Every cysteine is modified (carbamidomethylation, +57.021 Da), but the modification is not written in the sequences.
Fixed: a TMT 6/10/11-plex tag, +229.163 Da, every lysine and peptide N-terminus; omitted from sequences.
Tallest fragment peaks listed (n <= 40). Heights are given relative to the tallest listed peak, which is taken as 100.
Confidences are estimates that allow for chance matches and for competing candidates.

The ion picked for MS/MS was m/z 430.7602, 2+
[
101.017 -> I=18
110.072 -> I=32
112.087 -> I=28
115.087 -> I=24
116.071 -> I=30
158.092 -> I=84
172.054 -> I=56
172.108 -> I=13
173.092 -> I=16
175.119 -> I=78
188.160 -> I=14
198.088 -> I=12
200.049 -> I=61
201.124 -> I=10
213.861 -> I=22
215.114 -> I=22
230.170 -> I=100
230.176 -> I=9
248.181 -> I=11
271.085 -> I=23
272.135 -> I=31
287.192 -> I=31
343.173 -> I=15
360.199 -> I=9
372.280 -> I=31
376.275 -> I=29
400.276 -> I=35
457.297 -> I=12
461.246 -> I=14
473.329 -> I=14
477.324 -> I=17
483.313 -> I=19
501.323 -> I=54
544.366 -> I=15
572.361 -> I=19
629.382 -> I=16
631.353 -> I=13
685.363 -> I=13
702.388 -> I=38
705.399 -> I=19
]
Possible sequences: {"GLTAGGR": "confident"}
Chemical formula: C33[13C]4H66N11[15N]O11
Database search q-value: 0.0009
From protein: E3 ubiquitin-protein ligase Iruka (Iru, Q9VHI7)
Organism: Drosophila melanogaster
Neutral mass: 859.506 Da
Annotated peaks:
m/z 175.119: y1
m/z 360.199: y4
m/z 461.246: y5
m/z 287.192: b1
m/z 400.276: b2
m/z 501.323: b3
m/z 572.361: b4
m/z 629.382: b5
m/z 158.092: y1-NH3
m/z 215.114: y2-NH3
m/z 272.135: y3-NH3
m/z 343.173: y4-NH3
m/z 483.313: b3-H2O
m/z 372.280: a2
m/z 473.329: a3
m/z 544.366: a4
m/z 173.092: TA internal
m/z 112.087: Imm-R-NH3
m/z 230.170: whole tag

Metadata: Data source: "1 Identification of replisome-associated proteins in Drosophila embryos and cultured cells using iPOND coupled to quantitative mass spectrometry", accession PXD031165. The sample derives from Drosophila melanogaster. Recorded for this sample: material: whole embryos; time: 3-5 h after egg laying (post-MZT); extract: iPOND streptavidin pull-down of EdU-labelled nascent chromatin; multiplexed conditions: EdU pulse and thymidine chase replicates. The digesting enzyme was trypsin. Ions fragmented via HCD.